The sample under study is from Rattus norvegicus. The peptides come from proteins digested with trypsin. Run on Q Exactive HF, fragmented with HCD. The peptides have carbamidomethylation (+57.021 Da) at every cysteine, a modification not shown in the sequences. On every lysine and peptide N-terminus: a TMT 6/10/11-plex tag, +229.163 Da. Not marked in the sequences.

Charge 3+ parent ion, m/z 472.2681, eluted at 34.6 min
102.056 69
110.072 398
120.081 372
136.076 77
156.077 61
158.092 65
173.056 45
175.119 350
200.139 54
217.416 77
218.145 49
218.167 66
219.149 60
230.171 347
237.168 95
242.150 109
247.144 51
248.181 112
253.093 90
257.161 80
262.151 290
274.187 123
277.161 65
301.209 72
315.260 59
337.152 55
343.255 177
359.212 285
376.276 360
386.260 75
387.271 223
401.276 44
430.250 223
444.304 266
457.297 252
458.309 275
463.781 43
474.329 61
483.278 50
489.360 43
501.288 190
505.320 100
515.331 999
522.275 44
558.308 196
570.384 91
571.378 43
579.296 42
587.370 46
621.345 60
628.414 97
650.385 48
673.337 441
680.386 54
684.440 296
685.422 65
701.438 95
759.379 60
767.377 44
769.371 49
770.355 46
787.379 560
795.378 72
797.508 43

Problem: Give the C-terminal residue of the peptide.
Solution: It is arginine (R).

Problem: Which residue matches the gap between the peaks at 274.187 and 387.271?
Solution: The residue matching the gap of 113.084 is leucine or isoleucine (L/I), residue mass 113.084.

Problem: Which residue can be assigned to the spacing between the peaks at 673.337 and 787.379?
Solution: gap=114.042; residue=asparagine (N); residue mass=114.043

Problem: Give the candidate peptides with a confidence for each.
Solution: AEAGDNLGALVR (prob. 99%)

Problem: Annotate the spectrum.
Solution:
- E immonium, 102.06
- y1-17, 158.09
- GD internal, 173.06
- y1, 175.12
- intact tag, 230.17
- LGA internal, 242.15
- y2-17, 257.16
- y2, 274.19
- b1, 301.21
- y3, 387.27
- b2, 430.25
- y4, 458.31
- b3-18, 483.28
- b3, 501.29
- y5, 515.33
- b4, 558.31
- y6, 628.41
- b5, 673.34
- b6-18, 769.37
- b6-17, 770.36
- b6, 787.38

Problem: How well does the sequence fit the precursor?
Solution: The calculated m/z equals 472.2666; accordingly, the error equals +3.2 ppm.

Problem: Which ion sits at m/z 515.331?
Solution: Peak m/z 515.331 -> y5: the last 5 residues (GALVR), charge 1+.

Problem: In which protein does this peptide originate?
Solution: Elongation factor Tu, mitochondrial (Tufm, P85834), residues 316 to 327.